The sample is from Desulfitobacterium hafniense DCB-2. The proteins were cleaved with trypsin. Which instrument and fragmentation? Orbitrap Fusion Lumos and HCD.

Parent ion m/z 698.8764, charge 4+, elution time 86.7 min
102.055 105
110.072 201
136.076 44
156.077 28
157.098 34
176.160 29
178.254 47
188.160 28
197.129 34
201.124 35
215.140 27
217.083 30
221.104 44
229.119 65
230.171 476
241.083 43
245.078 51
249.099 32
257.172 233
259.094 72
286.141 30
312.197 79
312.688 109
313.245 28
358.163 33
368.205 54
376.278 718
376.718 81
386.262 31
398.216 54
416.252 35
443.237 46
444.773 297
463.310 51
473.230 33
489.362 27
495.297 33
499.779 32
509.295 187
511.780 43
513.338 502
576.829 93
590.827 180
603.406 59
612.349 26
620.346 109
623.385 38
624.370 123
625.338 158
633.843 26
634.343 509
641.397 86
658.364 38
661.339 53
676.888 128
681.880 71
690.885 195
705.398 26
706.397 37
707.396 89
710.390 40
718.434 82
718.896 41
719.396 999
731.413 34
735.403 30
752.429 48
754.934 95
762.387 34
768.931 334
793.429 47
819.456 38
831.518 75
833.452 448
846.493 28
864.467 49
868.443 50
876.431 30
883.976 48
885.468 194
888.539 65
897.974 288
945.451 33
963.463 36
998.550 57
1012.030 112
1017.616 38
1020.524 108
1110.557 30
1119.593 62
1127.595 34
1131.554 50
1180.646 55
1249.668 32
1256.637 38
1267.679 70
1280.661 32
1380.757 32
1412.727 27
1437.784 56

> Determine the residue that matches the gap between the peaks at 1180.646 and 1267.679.
The spacing of 87.033 matches serine (S), whose residue mass is 87.032.

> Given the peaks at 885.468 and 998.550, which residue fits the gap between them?
The spacing comes out at 113.082. That corresponds to leucine or isoleucine (L/I), residue mass 113.084.

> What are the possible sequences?
[+229.1629]-WK[+229.1629]DEYSIGVEEIDEQHK[+229.1629]
Confidence: 99%
Other possibilities: none

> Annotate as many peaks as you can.
719.396 is b8 2+ | 376.278 is y1 | 634.343 is b6 2+ | 513.338 is y2 | 230.171 is intact tag | 833.452 is b10 2+ | 768.931 is b9 2+ | 444.773 is b3 2+ | 897.974 is b11 2+ | 257.172 is y2 2+ | 110.072 is imm. H | 690.885 is b7 2+ | 885.468 is y5 | 509.295 is b4 2+ | 590.827 is b5 2+ | 625.338 is b6-H2O 2+ | 624.370 is y3-NH3 | 1012.030 is b13 2+ | 312.688 is y3-NH3 2+ | 102.055 is imm. E | 641.397 is y3 | 376.718 is y4-H2O 2+ | 259.094 is internal-EE | 681.880 is b7-H2O 2+ | 1267.679 is b6 | 888.539 is b3 | 229.119 is internal-VE | 998.550 is y6 | 1437.784 is b8 | 1180.646 is b5 | 245.078 is internal-DE | 868.443 is y5-NH3 | 752.429 is y4-H2O | 443.237 is y5 2+ | 136.076 is imm. Y | 241.083 is internal-EE-H2O | 710.390 is b8-H2O 2+ | 623.385 is y3-H2O | 1256.637 is y8 | 201.124 is internal-SI | 416.252 is b1 | 157.098 is internal-GV | 1127.595 is y7 | 358.163 is internal-VEE | 1249.668 is b6-H2O | 1380.757 is b7 | 499.779 is y6 2+ | 217.083 is internal-DE-CO | 286.141 is internal-GVE | 1412.727 is y10

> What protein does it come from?
Hemerythrin-like metal-binding protein (Dhaf_0183, B8FZG8), residues 4 to 20.